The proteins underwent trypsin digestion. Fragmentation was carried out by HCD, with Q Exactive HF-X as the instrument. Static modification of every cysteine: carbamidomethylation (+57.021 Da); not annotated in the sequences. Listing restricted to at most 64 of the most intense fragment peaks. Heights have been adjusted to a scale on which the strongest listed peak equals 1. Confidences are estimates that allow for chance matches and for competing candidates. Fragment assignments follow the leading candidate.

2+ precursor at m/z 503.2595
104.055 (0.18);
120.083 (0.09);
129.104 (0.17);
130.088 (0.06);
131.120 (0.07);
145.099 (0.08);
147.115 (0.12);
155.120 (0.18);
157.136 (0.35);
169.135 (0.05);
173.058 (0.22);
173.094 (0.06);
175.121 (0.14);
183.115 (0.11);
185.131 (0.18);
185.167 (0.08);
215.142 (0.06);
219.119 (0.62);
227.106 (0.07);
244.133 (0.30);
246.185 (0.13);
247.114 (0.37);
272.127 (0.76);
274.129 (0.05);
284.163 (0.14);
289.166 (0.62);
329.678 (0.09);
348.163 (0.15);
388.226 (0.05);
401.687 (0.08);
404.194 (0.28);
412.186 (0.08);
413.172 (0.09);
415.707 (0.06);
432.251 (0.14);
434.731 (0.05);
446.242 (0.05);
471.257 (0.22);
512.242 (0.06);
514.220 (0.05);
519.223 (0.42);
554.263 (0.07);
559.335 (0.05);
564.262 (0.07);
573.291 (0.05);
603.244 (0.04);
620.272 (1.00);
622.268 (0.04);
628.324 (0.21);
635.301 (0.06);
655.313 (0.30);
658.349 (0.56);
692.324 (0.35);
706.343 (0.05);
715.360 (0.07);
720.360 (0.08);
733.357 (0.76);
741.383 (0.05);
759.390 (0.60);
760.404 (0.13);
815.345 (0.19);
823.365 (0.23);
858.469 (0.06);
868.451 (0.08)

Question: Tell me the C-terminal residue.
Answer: Lysine, written K.

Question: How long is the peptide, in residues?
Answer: A total of 9 residues.

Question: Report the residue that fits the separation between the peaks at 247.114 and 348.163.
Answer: Gap: 101.049 | Match: threonine (T) | Residue mass: 101.048

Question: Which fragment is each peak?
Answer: 104.055 = M immonium, 129.104 = y1-H2O, 130.088 = y1-NH3, 147.115 = y1, 183.115 = b2-CH4SO, 219.119 = a2, 246.185 = y2, 247.114 = b2, 284.163 = b3-CH4SO, 329.678 = y6^2, 348.163 = b3, 413.172 = int. PEGE, 432.251 = y4, 471.257 = p-CH4SO^2, 512.242 = int. PEGEV, 658.349 = y6, 741.383 = y7-H2O, 858.469 = y8

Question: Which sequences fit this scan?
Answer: M(+15.99)VTPEGEVK
P(correct): 90%

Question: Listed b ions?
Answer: b2 and b3.

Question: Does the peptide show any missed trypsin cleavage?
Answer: Missed cleavages: none.